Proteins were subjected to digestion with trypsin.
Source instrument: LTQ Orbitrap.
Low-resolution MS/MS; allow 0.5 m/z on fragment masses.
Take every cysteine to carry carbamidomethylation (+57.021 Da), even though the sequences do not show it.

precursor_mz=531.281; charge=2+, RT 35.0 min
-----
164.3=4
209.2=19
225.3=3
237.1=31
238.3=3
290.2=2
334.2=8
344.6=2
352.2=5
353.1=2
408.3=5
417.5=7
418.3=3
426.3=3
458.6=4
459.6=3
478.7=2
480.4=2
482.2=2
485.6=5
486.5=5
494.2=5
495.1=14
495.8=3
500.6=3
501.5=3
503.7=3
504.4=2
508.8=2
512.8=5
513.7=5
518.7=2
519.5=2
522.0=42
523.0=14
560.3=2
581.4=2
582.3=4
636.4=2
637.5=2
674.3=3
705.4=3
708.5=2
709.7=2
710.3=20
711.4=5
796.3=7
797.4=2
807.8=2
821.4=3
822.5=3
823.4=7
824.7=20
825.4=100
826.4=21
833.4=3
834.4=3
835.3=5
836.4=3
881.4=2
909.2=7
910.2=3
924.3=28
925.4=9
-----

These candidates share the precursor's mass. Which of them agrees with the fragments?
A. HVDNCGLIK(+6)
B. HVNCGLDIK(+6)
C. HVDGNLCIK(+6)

Option C.

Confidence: high
Interpreted peaks:
426.3 → y3+
710.3 → y6+
825.4 → y7+
924.3 → y8+
237.1 → b2+
352.2 → b3+
796.3 → b7+
909.2 → b8+
334.2 → b3-H2O+
209.2 → a2+
495.1 → a5+
522.0 → p-H2O++
711.4 → y6+ isotope
797.4 → b7+ isotope
826.4 → y7+ isotope
910.2 → b8+ isotope
925.4 → y8+ isotope